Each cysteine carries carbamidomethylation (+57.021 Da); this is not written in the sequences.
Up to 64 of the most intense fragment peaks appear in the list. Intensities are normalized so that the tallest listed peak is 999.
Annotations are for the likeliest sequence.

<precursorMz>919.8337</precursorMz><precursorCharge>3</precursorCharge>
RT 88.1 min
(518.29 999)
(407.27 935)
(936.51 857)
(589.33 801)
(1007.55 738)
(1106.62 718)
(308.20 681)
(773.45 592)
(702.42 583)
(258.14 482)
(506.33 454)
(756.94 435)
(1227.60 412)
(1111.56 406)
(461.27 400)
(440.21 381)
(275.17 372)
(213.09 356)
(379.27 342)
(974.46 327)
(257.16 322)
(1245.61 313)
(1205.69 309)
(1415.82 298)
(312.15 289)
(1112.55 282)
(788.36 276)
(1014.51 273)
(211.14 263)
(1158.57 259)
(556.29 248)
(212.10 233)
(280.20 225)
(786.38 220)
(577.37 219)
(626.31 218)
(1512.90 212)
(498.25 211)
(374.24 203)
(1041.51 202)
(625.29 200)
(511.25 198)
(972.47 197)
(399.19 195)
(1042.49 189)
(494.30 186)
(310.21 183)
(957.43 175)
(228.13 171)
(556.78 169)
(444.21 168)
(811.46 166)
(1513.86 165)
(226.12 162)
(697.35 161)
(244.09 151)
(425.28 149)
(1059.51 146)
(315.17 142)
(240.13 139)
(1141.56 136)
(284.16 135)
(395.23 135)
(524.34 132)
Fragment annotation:
internal PL 211.14
internal PD 213.09
internal VQ 228.13
y2-18 257.16
y2-17 258.14
y2 275.17
b3 284.16
internal PPL 308.20
internal PLV 310.21
internal PDV 312.15
internal SVQ 315.17
y3 374.24
internal SPPL 395.23
b4 399.19
internal PPLV 407.27
internal PDVQ 440.21
y4 461.27
b5 498.25
internal PPLVV 506.33
internal PDVQA 511.25
y5 518.29
internal PPLVVA 577.37
y6 589.33
internal PDVQAN 625.29
b6 626.31
b7 697.35
y7 702.42
y15^2 756.94
y8 773.45
y9 936.51
b9-17 957.43
b9 974.46
y10 1007.55
y11 1106.62
b11-17 1141.56
b11 1158.57
y12 1205.69
b12-18 1227.60
b12 1245.61
y14 1415.82
Proposed peptides: {"VSPDVQANYLASPPLVVAYALAGSVQK": "very high, 99%"}
Bond coverage: 20 of 26
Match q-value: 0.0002

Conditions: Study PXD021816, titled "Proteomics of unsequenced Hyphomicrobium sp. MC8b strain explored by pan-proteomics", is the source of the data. The sample originates from Hyphomicrobium sp. MC8b. The sample: strain: MC8b; material: cells; medium: mineral minimal medium; time: exponential phase; genome: PRJEB40967. For digestion, trypsin was used. Measured on Q Exactive HF.